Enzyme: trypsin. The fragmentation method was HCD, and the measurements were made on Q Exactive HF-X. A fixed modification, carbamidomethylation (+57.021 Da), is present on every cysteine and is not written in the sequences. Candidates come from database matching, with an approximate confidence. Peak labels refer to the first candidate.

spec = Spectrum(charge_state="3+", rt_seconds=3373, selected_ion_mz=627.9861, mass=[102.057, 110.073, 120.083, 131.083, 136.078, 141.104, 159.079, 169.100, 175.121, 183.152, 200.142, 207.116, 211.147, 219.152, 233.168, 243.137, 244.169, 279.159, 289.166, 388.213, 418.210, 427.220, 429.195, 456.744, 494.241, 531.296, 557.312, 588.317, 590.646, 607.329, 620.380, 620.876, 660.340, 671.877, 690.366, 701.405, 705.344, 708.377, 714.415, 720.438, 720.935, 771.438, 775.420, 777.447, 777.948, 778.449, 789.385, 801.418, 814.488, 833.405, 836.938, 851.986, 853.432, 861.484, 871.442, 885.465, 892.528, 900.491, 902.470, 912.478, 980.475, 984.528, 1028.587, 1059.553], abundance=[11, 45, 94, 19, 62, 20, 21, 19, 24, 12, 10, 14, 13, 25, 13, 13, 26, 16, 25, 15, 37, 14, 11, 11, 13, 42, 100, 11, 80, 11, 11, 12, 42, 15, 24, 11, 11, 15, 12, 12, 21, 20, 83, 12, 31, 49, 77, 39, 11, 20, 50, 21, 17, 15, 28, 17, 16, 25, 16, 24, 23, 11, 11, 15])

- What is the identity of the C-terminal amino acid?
  Arginine [R].

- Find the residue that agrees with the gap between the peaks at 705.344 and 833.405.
  The distance between the peaks is 128.061, which fits the residue mass of glutamine (Q), 128.059.

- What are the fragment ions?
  {"102.057": "immonium E", "110.073": "immonium H", "120.083": "immonium F", "136.078": "immonium Y", "175.121": "y1", "289.166": "y2", "418.210": "y3", "429.195": "b3", "531.296": "y4", "660.340": "y5", "705.344": "b5", "789.385": "y6", "833.405": "b6", "902.470": "y7", "980.475": "b7"}

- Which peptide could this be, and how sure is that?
    YQHYLQFLEEIENR (99%)

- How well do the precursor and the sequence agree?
  The expected m/z is 627.9758, making the error +16.3 ppm.

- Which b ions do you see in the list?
  b3, b5, b6 and b7.

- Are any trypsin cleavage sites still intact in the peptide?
  Zero missed sites.